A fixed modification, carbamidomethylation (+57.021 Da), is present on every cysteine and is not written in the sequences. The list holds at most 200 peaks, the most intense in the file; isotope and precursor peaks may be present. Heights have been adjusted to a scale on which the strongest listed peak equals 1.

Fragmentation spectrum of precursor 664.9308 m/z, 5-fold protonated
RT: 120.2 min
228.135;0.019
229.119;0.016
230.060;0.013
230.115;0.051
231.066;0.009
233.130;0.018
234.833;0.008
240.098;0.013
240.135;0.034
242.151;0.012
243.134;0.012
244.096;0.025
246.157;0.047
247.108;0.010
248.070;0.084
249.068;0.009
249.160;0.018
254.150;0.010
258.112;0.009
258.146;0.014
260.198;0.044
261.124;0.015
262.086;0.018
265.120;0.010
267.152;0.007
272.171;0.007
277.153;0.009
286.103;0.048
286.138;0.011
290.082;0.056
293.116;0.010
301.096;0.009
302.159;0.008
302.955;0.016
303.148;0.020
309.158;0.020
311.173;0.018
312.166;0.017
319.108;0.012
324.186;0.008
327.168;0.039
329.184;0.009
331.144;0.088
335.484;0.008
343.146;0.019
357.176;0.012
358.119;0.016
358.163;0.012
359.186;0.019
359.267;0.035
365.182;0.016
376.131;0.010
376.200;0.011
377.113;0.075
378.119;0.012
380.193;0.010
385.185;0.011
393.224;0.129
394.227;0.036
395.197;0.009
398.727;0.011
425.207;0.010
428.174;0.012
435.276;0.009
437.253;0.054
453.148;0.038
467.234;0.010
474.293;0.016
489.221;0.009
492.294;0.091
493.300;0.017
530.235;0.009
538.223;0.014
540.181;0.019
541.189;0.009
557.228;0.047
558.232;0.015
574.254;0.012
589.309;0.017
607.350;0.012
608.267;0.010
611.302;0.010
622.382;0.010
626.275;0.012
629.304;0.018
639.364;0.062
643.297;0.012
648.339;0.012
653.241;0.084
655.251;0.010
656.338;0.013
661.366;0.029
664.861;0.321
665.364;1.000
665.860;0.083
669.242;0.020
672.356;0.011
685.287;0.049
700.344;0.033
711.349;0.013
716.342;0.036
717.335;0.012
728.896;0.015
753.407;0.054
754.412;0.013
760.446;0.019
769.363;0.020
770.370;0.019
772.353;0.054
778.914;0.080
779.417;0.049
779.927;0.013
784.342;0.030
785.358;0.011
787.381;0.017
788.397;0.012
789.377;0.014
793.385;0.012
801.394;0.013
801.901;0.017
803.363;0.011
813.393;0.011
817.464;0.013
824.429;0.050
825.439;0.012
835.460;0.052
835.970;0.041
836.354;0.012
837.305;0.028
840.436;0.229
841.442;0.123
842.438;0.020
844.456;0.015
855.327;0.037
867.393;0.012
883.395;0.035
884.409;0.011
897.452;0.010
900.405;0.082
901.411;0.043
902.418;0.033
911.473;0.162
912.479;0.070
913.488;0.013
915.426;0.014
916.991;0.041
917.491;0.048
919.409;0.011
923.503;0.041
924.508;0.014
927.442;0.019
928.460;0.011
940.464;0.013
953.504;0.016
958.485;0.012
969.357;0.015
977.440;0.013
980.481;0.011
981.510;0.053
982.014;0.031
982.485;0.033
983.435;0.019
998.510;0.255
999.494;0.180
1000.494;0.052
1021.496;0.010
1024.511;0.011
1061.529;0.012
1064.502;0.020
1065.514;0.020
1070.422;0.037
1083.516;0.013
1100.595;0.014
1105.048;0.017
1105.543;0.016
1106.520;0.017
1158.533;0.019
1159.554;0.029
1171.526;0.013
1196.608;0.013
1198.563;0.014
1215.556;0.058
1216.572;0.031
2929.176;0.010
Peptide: SKPESNEQVLSCEYITLNEPKREDDVIK
Estimated probability: 0.90
Chemical formula: C141H230N38O52S | Backbone bonds with an ion: 14 of 27 | Protein match: Pseudouridylate synthase TRUB1 (TRUB1, Q8WWH5) | Protein positions: 320-347 | Neutral mass: 3319.618 Da
Labelled peaks:
| m/z | ion |
|---|---|
| 260.198 | y2 +IK |
| 359.267 | y3 +V |
| 474.293 | y4 +D |
| 589.309 | y5 +D |
| 778.914 | y13²⁺ |
| 835.460 | y14²⁺ +I |
| 916.991 | y15²⁺ +Y |
| 981.510 | y16²⁺ +E |
| 1061.529 | y17²⁺ +C |
| 1105.048 | y18²⁺ +S |
| 643.297 | b6 |
| 772.353 | b7 +E |
| 900.405 | b8 +Q |
| 999.494 | b9 +V |
| 700.344 | y6-H2O |
| 425.207 | b4-NH3 |
| 626.275 | b6-NH3 |
| 883.395 | b8-NH3 |
| 311.173 | int. TLN-H2O |
| 329.184 | int. TLN |
| 357.176 | int. EQV |
| 377.113 | int. SCE |
| 453.148 | int. CEY |
| 540.181 | int. SCEY |
| 378.119 | int. SCE iso1 |
| 779.417 | y13²⁺ iso1 |
| 901.411 | b8 iso1 |
| 902.418 | b8 iso2 |
| 917.491 | y15²⁺ iso1 |
| 982.014 | y16²⁺ iso1 |
| 1000.494 | b9 iso1 |
| 1105.543 | y18²⁺ iso1 |

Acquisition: Species sampled: Homo sapiens. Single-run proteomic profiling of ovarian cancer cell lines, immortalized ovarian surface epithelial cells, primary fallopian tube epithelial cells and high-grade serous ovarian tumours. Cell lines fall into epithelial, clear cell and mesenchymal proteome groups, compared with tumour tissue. Sample conditions: material: cell line; strain: JHOS4. Peptides were produced with trypsin as the protease. How were the ions fragmented? By HCD.